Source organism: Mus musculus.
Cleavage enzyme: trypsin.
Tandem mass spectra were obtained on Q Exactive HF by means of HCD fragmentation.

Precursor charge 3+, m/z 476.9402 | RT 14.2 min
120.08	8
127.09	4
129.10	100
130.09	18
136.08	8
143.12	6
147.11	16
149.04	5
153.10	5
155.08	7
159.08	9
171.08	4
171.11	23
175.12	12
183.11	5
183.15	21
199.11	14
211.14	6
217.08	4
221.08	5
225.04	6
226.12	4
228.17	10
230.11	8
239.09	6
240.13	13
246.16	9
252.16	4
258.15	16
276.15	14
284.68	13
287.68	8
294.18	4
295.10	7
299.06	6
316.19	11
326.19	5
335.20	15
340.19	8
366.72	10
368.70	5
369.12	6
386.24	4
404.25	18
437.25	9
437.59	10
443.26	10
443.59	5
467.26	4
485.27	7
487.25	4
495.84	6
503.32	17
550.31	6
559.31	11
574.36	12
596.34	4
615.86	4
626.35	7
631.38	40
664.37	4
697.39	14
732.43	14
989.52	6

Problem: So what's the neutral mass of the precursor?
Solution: Neutral mass = 3 × (m/z − 1.00728) = 1427.799 Da.

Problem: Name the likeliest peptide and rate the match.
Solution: TPIKDAATGAVKEK
ID confidence: 99%

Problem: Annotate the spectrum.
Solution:
y1-H2O 129.10
y6 631.38
a2 171.11
internal-PI-CO 183.15
y3 404.25
y1-NH3 130.09
y4 503.32
y2-H2O 258.15
y1 147.11
y2 276.15
y7 732.43
b7 697.39
b2 199.11
y5 574.36
y11(2+) 559.31
y6(2+) 316.19
internal-VK 228.17
y7(2+) 366.72
internal-TG 159.08
internal-ATG 230.11
b7-H2O(2+) 340.19
y5(2+) 287.68
b6 626.35
y11-H2O(2+) 550.31
internal-PI 211.14
y10 989.52
internal-PIKDAA 596.34
y12(2+) 615.86
y4(2+) 252.16
y3-H2O 386.24
b3-H2O 294.18

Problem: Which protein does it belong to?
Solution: Very long-chain specific acyl-CoA dehydrogenase, mitochondrial (Acadvl, P50544), residues 266 to 279.

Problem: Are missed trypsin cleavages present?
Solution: missed=2; after K4 and K12.

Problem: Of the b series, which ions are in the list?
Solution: b2, b6 and b7.

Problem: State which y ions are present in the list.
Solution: y1, y2, y3, y4, y5, y6, y7, y10, y11 and y12.